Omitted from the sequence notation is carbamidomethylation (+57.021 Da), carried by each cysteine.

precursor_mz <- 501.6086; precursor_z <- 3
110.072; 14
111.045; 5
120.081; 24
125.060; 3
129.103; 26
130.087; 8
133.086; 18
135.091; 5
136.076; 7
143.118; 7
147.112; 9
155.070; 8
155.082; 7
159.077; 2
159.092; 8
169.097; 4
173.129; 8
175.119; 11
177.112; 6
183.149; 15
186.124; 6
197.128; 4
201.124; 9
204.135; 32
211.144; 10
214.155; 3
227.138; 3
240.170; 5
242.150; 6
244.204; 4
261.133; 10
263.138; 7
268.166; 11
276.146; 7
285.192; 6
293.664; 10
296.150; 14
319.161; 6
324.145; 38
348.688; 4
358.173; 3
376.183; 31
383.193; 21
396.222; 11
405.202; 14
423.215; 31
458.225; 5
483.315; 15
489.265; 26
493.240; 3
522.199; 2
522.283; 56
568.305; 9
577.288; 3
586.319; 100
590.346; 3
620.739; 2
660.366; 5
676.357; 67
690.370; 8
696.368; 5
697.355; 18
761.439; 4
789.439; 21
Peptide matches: {"HWVVPGLQPLGDGK": "very strong"}
Mods: none
Precursor mass error: -0.1 ppm
Share of listed intensity explained: 76%
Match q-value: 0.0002
Protein match: Phosphatidylethanolamine-binding protein (BJF96_g6221, A0A2J8FCZ7)
Location: 101-114
Taxon: Verticillium dahliae
Explained peaks: y6 (586.319); b6 (676.357); b4 (522.283); b2 (324.145); y2 (204.135); y4 (376.183); b3 (423.215); y5 (489.265); y1-H2O (129.103); b7 (789.439); int PLGD (383.193); y7-NH3 (697.355); int PL-CO (183.149); b3-H2O (405.202); a2 (296.150); imm. H (110.072); int PGL (268.166); int PGLQ (396.222); int PL (211.144); y6²⁺ (293.664); y1 (147.112); y6-H2O (568.305); y1-NH3 (130.087); imm. W (159.092); int PG (155.082); y2-H2O (186.124); y3 (319.161); int LQ (242.150); y7-H2O (696.368); int VP (197.128); y7-H2O²⁺ (348.688); y4-H2O (358.173); y12²⁺ (590.346); int LQ-CO (214.155)

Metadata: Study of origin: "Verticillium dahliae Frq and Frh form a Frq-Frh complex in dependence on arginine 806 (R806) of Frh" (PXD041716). The sample material stems from Verticillium dahliae JR2. Conditions of this sample: strain: JR2; material: mycelium; medium: simulated xylem medium; time: 2 days; extract: GFP pull-down eluate. Enzymatic digestion was performed using trypsin. Measured on Q Exactive HF. Note that fragments of known charge are reported as if singly charged.